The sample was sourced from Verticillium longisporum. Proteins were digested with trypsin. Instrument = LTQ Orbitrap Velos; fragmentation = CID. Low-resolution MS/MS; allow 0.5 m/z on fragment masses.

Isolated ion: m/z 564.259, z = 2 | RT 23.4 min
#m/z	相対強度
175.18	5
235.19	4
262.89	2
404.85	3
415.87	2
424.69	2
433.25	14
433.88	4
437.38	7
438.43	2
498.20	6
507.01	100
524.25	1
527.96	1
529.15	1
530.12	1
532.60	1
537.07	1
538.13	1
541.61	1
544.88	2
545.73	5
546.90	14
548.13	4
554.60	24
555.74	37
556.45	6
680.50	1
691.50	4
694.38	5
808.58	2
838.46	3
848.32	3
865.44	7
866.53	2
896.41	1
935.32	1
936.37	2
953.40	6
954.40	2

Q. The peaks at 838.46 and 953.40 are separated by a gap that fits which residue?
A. The peaks are 114.94 apart, matching aspartate (D) with residue mass 115.03.

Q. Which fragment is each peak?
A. 175.18 [y_1], 437.38 [y_3], 694.38 [y_5], 404.85 [y_6^2], 865.44 [y_7], 433.25 [y_7^2], 507.01 [y_8^2], 691.50 [b_6], 838.46 [b_7], 953.40 [b_8], 848.32 [y_7-NH3], 235.19 [a_2], 555.74 [parent-H2O^2], 438.43 [y_3+i], 866.53 [y_7+i], 954.40 [b_8+i]

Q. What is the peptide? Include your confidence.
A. DFGNKEFDR
P(correct): 0.99
Also possible: none found

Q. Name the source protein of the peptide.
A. Pectate lyase (BN1708_008910, A0A0G4N8K3), residues 63 to 71 (other genes whose proteins hold it: 2).